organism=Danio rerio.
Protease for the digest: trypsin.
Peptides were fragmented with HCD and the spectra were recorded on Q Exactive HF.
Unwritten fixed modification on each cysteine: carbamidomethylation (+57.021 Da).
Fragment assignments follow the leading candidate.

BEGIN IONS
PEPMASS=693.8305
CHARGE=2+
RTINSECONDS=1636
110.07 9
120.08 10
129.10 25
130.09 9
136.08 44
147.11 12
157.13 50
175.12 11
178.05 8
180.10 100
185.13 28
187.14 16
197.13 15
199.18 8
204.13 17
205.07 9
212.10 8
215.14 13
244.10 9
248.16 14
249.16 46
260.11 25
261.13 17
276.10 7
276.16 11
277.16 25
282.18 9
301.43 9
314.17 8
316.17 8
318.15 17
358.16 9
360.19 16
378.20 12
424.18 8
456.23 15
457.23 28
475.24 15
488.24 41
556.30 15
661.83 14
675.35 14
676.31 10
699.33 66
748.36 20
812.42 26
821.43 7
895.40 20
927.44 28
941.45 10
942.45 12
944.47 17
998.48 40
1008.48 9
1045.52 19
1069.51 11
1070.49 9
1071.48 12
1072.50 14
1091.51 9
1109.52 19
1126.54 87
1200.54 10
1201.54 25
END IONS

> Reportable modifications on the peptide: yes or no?
Yes, the peptide has oxidation on M2.

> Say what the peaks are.
| m/z | ion |
|---|---|
| 147.11 | y1 |
| 276.16 | y2 |
| 488.24 | y4 |
| 699.33 | y6 |
| 812.42 | y7 |
| 927.44 | y8 |
| 998.48 | y9 |
| 1069.51 | y10 |
| 1126.54 | y11 |
| 261.13 | b2 |
| 318.15 | b3 |
| 129.10 | y1-H2O |
| 130.09 | y1-NH3 |
| 197.13 | b2-CH4SO |
| 661.83 | p-CH4SO++ |
| 276.10 | int M[Oxidation]GA |
| 424.18 | int PNPD |

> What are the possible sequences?
  LM[Oxidation]GAADLPNPDEK: confident, 99%

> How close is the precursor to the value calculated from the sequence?
The deviation from the calculated m/z of 693.8321 is -2.3 ppm.